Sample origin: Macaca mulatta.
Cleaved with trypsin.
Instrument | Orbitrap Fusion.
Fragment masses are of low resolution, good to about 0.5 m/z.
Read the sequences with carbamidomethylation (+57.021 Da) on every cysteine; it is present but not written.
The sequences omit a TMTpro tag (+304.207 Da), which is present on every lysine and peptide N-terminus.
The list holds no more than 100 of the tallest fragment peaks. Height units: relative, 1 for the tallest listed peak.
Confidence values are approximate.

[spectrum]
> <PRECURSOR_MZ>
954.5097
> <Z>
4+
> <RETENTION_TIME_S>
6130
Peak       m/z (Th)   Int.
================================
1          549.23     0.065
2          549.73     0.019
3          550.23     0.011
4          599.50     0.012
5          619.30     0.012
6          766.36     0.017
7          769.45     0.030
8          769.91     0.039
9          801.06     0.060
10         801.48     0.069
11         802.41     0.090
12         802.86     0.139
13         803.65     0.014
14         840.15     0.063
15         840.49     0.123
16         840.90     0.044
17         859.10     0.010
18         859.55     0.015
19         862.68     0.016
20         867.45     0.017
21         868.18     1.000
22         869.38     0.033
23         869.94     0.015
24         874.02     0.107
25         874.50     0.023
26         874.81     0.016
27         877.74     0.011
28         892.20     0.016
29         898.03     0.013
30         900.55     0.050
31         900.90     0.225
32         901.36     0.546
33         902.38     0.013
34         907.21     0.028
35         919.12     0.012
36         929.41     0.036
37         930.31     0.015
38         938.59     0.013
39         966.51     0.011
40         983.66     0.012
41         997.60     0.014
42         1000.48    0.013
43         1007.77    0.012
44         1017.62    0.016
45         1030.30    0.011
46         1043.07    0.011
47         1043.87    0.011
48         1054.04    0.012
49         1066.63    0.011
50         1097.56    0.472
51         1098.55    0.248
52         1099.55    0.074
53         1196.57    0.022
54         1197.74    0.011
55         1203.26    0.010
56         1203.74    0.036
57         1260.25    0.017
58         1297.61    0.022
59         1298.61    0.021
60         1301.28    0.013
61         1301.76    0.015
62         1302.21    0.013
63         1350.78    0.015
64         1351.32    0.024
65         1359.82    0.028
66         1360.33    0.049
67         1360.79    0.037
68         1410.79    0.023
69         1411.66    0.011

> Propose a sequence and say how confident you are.
- MKETAEAFLGHPVTNAVITVPAYFNDSQR, 99%

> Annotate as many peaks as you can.
- y9, 1097.56
- b17 3+, 802.86
- a2 or b18 3+, 840.49
- b19 3+, 874.02
- y9 2+, 549.23
- y7, 929.41
- y12, 1410.79
- y10, 1196.57
- y11, 1297.61
- y7 isotope, 930.31
- y10 isotope, 1197.74
- y12 isotope, 1411.66

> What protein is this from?
Heat shock 70 kDa protein 1-like (HSPA1L, F7CZ86), residues 129 to 157; the same sequence is also encoded elsewhere (other genes: 2).

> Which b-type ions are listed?
b17 and b19.

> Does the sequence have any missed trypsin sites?
Yes; the enzyme missed 1, after K2.

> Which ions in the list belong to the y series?
y7, y9, y10, y11 and y12.